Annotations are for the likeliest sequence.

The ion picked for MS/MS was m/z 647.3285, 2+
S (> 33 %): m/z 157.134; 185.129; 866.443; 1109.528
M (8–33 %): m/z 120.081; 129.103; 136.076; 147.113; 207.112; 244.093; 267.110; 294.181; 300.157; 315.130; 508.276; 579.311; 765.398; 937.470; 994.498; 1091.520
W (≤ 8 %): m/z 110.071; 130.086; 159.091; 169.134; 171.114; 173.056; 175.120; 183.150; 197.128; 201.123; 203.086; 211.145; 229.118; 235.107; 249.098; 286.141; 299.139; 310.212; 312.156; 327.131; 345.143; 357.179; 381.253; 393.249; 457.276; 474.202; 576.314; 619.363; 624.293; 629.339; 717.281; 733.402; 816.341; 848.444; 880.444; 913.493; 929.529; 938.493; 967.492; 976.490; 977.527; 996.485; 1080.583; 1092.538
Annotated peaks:
imm. F 120.08
y1-18 129.10
y1-17 130.09
y1 147.11
a2 157.13
imm. W 159.09
int. DG 173.06
b2 185.13
int. LD-28 201.12
int. LD 229.12
int. DGA 244.09
int. LDG 286.14
y2 294.18
b3 300.16
int. DGAT 345.14
b4 357.18
y3 393.25
int. TWAD 474.20
y4 508.28
y5 579.31
y6 765.40
y7 866.44
y8 937.47
y9-18 976.49
y9 994.50
y10-18 1091.52
y10 1109.53
Call: ALDGATWADVFK (99%)
Elemental formula: C60H88N14O18
Monoisotopic mass: 1292.6401 Da
Share of listed intensity explained: 70%
Bonds covered: 10 of 11
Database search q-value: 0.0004
From protein: Putative phospholipase B-like 2 (Plbd2, Q3TCN2)
Protein positions: 361-372
Organism: Mus musculus
Precursor neutral mass: 1292.642 Da
Termini: one end was not made by the enzyme

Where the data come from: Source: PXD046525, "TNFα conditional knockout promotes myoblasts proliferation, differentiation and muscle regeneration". The sample was prepared from Mus musculus. The sample: material: primary myoblasts; genotype: floxed control (Tnf flox); time: 2 days differentiation; extract: cytoplasmic protein fraction. Proteins were digested with trypsin. Tandem mass spectra were obtained on Orbitrap Exploris 480 by means of HCD fragmentation.